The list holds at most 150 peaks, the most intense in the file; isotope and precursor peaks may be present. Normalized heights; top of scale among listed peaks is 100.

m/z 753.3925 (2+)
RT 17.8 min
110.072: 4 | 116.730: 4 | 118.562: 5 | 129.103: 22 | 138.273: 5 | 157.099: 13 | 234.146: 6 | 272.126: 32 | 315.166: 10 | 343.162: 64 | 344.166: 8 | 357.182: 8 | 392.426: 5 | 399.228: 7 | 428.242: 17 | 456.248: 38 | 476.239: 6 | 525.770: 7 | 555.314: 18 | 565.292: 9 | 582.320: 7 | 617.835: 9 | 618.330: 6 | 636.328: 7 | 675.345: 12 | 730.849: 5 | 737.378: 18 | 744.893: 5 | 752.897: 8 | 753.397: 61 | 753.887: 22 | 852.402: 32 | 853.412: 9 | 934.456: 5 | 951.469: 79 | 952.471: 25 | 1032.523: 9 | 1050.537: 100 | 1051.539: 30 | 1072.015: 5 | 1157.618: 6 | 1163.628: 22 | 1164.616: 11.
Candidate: GVDAIVVDTAHGHSK [near certain]
PTMs: none
Chemical formula: C64H104N20O22
Monoisotopic mass: 1504.7634 Da
Share of listed intensity explained: 86%
Bonds covered: 10 of 14
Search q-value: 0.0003
Measured neutral mass: 1504.770 Da
What each peak is: 110.072 immonium H; 129.103 a2; 157.099 b2; 234.146 y2; 272.126 b3; 315.166 a4; 343.162 b4; 344.166 b4 isotope; 399.228 internal-VDAI; 456.248 b5; 476.239 y9^2+; 525.770 y10^2+; 555.314 b6; 565.292 y5; 582.320 y11^2+; 617.835 y12^2+; 636.328 y6; 675.345 y13^2+; 737.378 y7; 744.893 p-NH3^2+; 753.397 p^2+; 852.402 y8; 853.412 y8 isotope; 934.456 y9-NH3; 951.469 y9; 952.471 y9 isotope; 1032.523 y10-H2O; 1050.537 y10; 1051.539 y10 isotope; 1163.628 y11

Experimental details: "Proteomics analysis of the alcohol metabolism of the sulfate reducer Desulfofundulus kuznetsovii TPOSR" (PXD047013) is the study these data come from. Taxon: Desulfofundulus sp. TPOSR. Conditions of this sample: strain: TPOSR (DSM 110707); genome: GCF_011393055.1; material: cells; treatment: lactate (20 mM) as electron donor; time: mid-exponential phase. The protease used was trypsin. Which instrument and fragmentation? Orbitrap Exploris 480 and HCD.